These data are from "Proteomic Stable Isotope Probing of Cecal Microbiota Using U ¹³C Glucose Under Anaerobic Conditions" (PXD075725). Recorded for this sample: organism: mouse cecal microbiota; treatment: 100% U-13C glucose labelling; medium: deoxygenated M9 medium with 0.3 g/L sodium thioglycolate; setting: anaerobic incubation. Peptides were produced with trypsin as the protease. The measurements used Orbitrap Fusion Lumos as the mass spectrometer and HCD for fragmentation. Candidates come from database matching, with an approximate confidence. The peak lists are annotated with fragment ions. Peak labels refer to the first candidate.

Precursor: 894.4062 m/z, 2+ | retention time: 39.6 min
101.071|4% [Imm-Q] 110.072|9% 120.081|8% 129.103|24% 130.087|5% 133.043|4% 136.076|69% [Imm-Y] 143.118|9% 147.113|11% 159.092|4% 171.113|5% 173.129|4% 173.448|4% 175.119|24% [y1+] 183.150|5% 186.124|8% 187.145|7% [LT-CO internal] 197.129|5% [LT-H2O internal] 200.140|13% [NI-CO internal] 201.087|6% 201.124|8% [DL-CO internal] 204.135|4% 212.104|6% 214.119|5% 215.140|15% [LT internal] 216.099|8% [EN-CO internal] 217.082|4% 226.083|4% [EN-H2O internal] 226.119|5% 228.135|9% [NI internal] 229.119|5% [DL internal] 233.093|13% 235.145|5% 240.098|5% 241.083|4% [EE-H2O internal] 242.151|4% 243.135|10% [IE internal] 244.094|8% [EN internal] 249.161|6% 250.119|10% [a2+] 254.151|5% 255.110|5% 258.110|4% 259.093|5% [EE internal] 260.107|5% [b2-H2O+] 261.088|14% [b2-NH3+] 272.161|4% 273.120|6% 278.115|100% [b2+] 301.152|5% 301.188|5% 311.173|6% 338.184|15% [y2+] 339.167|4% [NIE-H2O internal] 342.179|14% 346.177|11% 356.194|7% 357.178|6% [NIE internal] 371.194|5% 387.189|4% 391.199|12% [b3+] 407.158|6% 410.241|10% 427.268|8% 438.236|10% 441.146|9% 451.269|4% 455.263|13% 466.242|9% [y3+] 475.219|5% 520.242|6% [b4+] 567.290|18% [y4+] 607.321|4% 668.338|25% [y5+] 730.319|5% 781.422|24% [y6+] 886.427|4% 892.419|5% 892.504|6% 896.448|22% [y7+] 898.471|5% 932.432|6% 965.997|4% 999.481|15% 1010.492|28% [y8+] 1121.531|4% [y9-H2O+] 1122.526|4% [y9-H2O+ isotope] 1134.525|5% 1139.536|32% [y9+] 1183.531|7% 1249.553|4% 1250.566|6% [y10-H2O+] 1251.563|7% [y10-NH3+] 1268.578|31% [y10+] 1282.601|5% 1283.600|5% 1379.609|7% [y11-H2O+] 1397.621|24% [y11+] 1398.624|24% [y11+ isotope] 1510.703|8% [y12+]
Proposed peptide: YNIEEENDLTTQYR
Estimated probability: 99%
Mods: none
Chemical formula: C76H114N20O30
Bond coverage: 12 of 13